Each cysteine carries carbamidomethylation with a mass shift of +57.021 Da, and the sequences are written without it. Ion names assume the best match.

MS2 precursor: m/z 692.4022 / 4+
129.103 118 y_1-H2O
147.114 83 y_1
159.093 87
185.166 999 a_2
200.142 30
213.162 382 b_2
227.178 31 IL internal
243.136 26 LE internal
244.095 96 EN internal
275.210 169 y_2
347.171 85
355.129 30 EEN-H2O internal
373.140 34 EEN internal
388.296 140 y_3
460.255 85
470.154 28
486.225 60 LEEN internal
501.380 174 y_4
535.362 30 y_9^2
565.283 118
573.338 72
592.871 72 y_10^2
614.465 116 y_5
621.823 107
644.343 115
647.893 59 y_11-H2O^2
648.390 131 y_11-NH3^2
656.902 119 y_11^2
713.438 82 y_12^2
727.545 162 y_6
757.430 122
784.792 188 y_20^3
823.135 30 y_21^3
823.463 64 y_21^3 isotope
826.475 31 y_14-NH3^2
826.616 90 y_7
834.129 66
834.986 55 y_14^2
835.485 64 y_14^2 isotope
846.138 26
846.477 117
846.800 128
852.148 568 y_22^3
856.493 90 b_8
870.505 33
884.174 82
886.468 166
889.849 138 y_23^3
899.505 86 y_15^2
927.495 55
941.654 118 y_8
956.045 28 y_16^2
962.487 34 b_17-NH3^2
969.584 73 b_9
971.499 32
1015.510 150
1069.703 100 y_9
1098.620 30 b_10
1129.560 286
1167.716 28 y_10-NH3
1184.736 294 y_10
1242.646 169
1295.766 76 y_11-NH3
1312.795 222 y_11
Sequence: VLSDARTILEENIQDQDVLLLIKK [very strong]
Elemental formula: C122H212N32O40 | Mass error: +9.3 ppm | Bond coverage: 19 of 23 | Protein: Ubiquitin-associated domain-containing protein 1 (UBAC1, Q9BSL1) | Location: 71-94 | Organism: Homo sapiens | Neutral mass: 2765.580 Da

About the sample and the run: Organism(s): Homo sapiens. Enzyme used for proteolysis: trypsin. Dissociation method: HCD.